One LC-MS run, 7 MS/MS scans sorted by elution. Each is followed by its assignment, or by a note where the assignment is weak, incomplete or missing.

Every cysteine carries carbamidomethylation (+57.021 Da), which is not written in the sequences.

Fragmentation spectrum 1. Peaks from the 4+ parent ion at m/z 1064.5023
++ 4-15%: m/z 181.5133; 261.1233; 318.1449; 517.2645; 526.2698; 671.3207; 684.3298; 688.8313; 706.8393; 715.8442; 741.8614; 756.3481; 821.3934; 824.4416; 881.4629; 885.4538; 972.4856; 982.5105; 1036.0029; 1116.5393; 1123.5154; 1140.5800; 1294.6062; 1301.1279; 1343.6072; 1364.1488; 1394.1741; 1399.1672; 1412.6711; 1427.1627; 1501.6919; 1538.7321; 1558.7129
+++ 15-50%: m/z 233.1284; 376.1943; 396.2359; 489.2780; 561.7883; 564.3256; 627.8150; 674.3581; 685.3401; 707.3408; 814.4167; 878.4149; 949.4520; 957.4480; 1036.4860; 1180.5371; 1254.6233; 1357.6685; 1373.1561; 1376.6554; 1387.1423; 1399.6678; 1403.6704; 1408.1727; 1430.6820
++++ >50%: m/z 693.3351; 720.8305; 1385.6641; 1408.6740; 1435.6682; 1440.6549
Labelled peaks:
y4: 376.1943
y5 +I: 489.2780
y7 +GQ: 674.3581
y8 +M[+15.9949]: 821.3934
y9 +G: 878.4149
y10 +A: 949.4520
y11 +S: 1036.4860
y12 +S: 1123.5154
y13 +G: 1180.5371
y14 +Y: 1343.6072
y15 +P: 1440.6549
y15++: 720.8305
y16++ +A: 756.3481
y28++: 1387.1423
y29++ +P: 1435.6682
y29+++: 957.4480
b4: 396.2359
b6 +PA: 564.3256
b8 +PY: 824.4416
b9 +G: 881.4629
b10 +T: 982.5105
b12 +SA: 1140.5800
b13 +N: 1254.6233
b13++: 627.8150
b14 +M: 1385.6641
b14++: 693.3351
b15++ +P: 741.8614
b28++: 1408.1727
y9-CH4SO: 814.4167
y10-CH4SO: 885.4538
y11-CH4SO: 972.4856
y13-CH4SO: 1116.5393
y15-CH4SO: 1376.6554
y15-CH4SO++: 688.8313
y29-CH4SO++: 1403.6704
y29-NH3++: 1427.1627
b11-H2O++: 526.2698
b12-H2O++: 561.7883
b14-H2O++: 684.3298
b27-NH3++: 1364.1488
b28-H2O++: 1399.1672
b28-NH3++: 1399.6678
a14: 1357.6685
PY-CO internal: 233.1284
PY internal: 261.1233
PYG internal: 318.1449
PPPQQH internal: 685.3401
b28++ iso1: 1408.6740
Sequence: RAPAPAPYGTSANMPPPQQHPYQAAGSAPYGSSAGM[+15.9949]GQIGGSR
Conf.: 90%
Other possibilities: -
Elemental formula: C182H276N56O59S2
Matched intensity: 87%
Bond coverage: 21 of 42
Measured neutral mass: 4253.980 Da

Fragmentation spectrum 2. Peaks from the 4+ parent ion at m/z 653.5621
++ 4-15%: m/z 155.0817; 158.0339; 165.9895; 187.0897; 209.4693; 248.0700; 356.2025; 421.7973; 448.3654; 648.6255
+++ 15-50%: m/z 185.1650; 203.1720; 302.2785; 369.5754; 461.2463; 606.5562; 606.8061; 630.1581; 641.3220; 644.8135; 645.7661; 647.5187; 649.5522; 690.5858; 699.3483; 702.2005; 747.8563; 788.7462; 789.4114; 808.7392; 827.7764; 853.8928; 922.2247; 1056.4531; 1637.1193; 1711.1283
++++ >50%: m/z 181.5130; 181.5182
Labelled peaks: no ion series assigned
Sequence: unidentified
Measured neutral mass: 2610.219 Da

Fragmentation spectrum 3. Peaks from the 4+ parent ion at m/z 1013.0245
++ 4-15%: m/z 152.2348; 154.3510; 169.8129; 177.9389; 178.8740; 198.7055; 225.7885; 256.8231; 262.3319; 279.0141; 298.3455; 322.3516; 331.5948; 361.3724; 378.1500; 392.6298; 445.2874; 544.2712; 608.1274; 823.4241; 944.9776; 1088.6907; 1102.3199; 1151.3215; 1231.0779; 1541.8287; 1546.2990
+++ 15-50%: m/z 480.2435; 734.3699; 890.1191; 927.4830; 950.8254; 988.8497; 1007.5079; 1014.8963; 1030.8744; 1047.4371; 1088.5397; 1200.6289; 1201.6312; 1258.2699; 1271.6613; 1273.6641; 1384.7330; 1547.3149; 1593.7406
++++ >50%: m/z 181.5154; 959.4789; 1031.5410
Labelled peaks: no ion series assigned
Sequence: no reliable match
Measured neutral mass: 4048.069 Da

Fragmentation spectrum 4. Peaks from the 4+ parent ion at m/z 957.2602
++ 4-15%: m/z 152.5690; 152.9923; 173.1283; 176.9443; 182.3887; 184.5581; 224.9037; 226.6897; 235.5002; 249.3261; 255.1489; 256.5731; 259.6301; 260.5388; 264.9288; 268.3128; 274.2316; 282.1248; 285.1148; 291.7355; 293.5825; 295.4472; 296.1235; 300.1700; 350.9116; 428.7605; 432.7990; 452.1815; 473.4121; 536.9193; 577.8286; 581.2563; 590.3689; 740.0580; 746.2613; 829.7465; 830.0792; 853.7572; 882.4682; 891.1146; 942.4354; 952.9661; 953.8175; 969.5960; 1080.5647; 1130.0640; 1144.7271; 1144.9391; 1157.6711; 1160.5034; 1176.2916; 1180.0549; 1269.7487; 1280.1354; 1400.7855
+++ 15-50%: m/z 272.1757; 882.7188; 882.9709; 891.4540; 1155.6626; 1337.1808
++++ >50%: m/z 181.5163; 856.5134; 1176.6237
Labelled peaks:
y8: 856.5134
y8++: 428.7605
y9 +L: 969.5960
y11 +DA: 1155.6626
y33+++: 1176.2916
y33++++: 882.4682
b2 +WL: 300.1700
a2: 272.1757
y33++++ iso1: 882.7188
y33++++ iso2: 882.9709
Sequence: WLPPENVAYGNMSPAKKETLSIMLDALPSEIVLAK
Conf.: 60%
Other possibilities: -
Measured neutral mass: 3825.012 Da

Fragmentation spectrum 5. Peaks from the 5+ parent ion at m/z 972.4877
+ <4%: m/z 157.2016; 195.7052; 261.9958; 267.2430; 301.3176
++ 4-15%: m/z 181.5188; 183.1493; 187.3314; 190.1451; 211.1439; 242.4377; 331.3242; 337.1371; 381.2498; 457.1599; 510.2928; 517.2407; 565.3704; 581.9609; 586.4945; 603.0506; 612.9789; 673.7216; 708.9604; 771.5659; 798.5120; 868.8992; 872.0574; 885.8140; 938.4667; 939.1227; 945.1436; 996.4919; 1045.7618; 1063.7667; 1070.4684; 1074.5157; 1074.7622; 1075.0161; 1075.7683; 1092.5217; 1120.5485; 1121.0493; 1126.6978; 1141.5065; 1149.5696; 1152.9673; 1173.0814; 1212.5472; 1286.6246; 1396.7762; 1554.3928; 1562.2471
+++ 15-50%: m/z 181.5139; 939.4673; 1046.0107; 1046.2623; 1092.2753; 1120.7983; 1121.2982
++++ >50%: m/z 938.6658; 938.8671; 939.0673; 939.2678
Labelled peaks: no ion series assigned
Sequence: no reliable match
Measured neutral mass: 4857.402 Da

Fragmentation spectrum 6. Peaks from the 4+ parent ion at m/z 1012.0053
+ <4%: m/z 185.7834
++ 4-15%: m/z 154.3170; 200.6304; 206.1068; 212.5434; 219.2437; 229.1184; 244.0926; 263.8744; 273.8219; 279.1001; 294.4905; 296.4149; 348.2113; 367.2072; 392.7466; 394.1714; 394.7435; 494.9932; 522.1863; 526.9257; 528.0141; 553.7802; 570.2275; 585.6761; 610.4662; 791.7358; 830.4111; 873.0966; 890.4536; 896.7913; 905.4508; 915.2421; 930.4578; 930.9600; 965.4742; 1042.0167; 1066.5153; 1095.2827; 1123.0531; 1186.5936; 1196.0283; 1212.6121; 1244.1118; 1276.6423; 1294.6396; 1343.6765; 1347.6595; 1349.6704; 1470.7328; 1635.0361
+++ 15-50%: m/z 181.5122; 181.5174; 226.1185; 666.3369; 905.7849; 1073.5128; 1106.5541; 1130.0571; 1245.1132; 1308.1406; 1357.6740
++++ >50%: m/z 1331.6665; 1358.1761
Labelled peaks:
y9: 1106.5541
y9++: 553.7802
y11 +PQ: 1331.6665
y11++: 666.3369
b20++: 965.4742
b22++ +TD: 1073.5128
b23++ +L: 1130.0571
b24++ +L: 1186.5936
b25++ +D: 1244.1118
b26++ +Q: 1308.1406
b27++ +V: 1357.6740
b27+++: 905.4508
PQ internal: 226.1185
DL internal: 229.1184
DQ internal: 244.0926
b27+++ iso1: 905.7849
b27++ iso1: 1358.1761
Sequence: TEGAAGGAGTRREDVVM[+15.9949]AIATDLLDQVPQPFNLEEVMK
Conf.: 60%
Other possibilities: -
Measured neutral mass: 4043.992 Da

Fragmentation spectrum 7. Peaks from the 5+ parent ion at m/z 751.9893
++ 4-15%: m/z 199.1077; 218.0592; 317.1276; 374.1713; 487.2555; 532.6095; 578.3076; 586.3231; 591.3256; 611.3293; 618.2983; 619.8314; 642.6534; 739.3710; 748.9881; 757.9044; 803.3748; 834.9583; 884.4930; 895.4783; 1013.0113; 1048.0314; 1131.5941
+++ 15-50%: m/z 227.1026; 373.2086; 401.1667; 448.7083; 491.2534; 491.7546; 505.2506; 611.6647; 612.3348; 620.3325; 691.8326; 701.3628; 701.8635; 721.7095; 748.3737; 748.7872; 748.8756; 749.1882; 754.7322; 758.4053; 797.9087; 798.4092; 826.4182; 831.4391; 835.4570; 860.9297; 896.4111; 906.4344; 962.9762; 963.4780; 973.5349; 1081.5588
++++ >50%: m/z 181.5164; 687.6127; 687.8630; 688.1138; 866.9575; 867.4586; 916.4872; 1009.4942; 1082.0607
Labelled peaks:
y3 +PEK: 373.2086
y6 +PAA: 612.3348
y11++: 619.8314
y12++ +Y: 701.3628
y13++ +L: 757.9044
y14++ +F: 831.4391
y15++ +A: 866.9575
y15+++: 578.3076
y16++ +V: 916.4872
y16+++: 611.3293
y19++ +GCL: 1081.5588
b8: 896.4111
b8++: 448.7083
b9 +I: 1009.4942
b9++: 505.2506
b11++ +PE: 618.2983
b12++ +F: 691.8326
b13++ +L: 748.3737
b14++ +V: 797.9087
b15++ +G: 826.4182
b16++ +C: 906.4344
b17++ +L: 962.9762
b19++ +VA: 1048.0314
y15-CH4SO++: 834.9583
y16-CH4SO++: 884.4930
b4-H2O: 401.1667
b13-H2O++: 739.3710
TP internal: 199.1077
GC internal: 218.0592
PE internal: 227.1026
VGC internal: 317.1276
PEF internal: 374.1713
IPEF internal: 487.2555
PEFLV internal: 586.3231
PKHDI internal: 591.3256
y16+++ iso1: 611.6647
y11++ iso1: 620.3325
y12++ iso1: 701.8635
b13++ iso1: 748.8756
y13++ iso1: 758.4053
b14++ iso1: 798.4092
y15-CH4SO++ iso1: 835.4570
y15++ iso1: 867.4586
b17++ iso1: 963.4780
y19++ iso1: 1082.0607
Sequence: DTTTPKHDIPEFLVGCLVAFLYHLTM[+15.9949]KPAAPEK
Conf.: 99%
Other possibilities: -
Elemental formula: C172H267N41O49S2
Matched intensity: 68%
Bond coverage: 16 of 32
Measured neutral mass: 3754.910 Da

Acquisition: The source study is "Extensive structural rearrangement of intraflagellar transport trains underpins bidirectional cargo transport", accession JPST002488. Sample source (organism): Chlamydomonas reinhardtii. Recorded for this sample: strain: CC-4422 (dhc1b-3, mt+); genotype: dhc1b-3 temperature-sensitive dynein-2 heavy chain mutant; material: cilia; treatment: 34 °C for 10 hours, in situ DSSO cross-linking; medium: Tris-acetate-phosphate (TAP); extract: DSSO cross-linked peptides, size exclusion chromatography fraction; fraction: SEC B2. Digestion protease: trypsin. MS instrument: Orbitrap Eclipse.